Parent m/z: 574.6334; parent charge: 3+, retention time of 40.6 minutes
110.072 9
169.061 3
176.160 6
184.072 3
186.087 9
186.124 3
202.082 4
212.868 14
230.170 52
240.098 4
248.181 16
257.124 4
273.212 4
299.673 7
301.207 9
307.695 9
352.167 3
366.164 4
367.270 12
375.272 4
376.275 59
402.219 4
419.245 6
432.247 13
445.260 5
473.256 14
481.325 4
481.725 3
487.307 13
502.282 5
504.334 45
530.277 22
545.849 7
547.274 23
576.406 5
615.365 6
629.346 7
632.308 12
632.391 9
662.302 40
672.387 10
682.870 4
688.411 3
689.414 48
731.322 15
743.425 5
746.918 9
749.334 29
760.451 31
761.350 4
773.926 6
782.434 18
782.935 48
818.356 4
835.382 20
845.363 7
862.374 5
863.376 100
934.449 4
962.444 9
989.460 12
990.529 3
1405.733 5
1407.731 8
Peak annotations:
376.275 → y1 +K(tmt)
504.334 → y2 +Q
632.391 → y3 +Q
689.414 → y4 +G
760.451 → y5 +A
301.207 → b1 +(tmt)-A
432.247 → b2 +M
547.274 → b3 +D
662.302 → b4 +D
749.334 → b5 +S
863.376 → b6 +N
962.444 → b7 +V
487.307 → y2-NH3
615.365 → y3-NH3
672.387 → y4-NH3
743.425 → y5-NH3
731.322 → b5-H2O
845.363 → b6-H2O
273.212 → a1
835.382 → a6
934.449 → a7
184.072 → internal SN-H2O
186.087 → internal GQ
202.082 → internal SN
257.124 → internal QQ
230.170 → intact tag
Peptide call: (tmt)-AMDDSNVAGQQK(tmt)
Conf.: confident, 99%
Modified residues: a TMT 6/10/11-plex tag on the N-terminus and a TMT 6/10/11-plex tag on K12
Formula: C65[13C]8H122N18[15N]2O25S
Precursor mass error: -2.1 ppm
Share of listed intensity explained: 64%
Bonds covered: 11 of 11
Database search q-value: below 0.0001
Protein match: Carnitine O-acetyltransferase (CRAT, A0A9L0RUL7)
Protein's organism: Equus caballus
Residues whose order the peaks leave open: none

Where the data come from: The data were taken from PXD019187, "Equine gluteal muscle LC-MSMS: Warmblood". The sample is from Equus caballus. The sample: strain: Warmblood; material: gluteus medius muscle; mixed groups: myofibrillar myopathy and control horses in one TMT10 set; extract: RIPA buffer protein extract, tryptic peptides. Proteolysis was carried out with trypsin. Mass spectrometer used: Q Exactive HF.